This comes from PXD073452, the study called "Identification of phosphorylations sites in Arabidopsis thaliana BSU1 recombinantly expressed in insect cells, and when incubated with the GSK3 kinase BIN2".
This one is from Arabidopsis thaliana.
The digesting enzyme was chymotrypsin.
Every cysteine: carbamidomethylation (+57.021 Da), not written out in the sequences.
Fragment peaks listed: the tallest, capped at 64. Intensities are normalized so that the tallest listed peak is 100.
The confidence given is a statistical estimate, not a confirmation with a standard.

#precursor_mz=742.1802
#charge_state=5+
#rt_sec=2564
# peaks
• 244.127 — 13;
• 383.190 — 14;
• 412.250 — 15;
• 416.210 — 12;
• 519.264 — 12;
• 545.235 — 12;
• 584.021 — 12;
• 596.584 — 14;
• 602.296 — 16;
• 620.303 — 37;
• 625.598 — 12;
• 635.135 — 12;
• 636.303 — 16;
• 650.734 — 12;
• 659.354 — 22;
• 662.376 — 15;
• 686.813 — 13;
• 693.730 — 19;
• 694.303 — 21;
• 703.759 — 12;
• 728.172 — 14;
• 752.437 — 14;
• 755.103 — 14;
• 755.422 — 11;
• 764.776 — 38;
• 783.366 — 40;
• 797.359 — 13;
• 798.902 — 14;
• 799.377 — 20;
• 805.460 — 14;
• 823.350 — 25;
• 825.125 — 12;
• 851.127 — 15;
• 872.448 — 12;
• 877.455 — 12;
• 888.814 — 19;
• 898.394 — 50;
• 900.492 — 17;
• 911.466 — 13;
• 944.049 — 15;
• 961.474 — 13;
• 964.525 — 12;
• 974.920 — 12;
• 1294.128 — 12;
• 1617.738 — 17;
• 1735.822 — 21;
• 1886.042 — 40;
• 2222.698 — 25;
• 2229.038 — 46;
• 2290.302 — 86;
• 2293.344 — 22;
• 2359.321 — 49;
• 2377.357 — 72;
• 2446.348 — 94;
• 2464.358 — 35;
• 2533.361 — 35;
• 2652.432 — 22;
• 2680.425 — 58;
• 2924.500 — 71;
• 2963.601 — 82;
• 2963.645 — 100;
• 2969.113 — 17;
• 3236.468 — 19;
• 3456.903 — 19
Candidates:
1. VIGRDM(ox)VIYPKLIHPHPPPISSSEEDYTDKAW, 90%
Formula: C169H256N42O50S
Theoretical neutral mass: 3705.8501 Da
Share of listed intensity explained: 42%
Observed mass: 3705.865 Da
Order not fixed by the main ion series: V1-I8, Y9-H16, P17-I20, D29-W32
Annotation: 519.264 is y4; 620.303 is y5; 783.366 is y6; 898.394 is y7; 900.492 is b8; 1886.042 is b16; 2290.302 is b20; 2464.358 is b22; 851.127 is b23³⁺; 2680.425 is b24; 2924.500 is b26; 602.296 is y5-H2O; 2359.321 is b21-H2O; 2446.348 is b22-H2O; 2533.361 is b23-H2O; 2652.432 is a24; 244.127 is int DK; 416.210 is int TDKA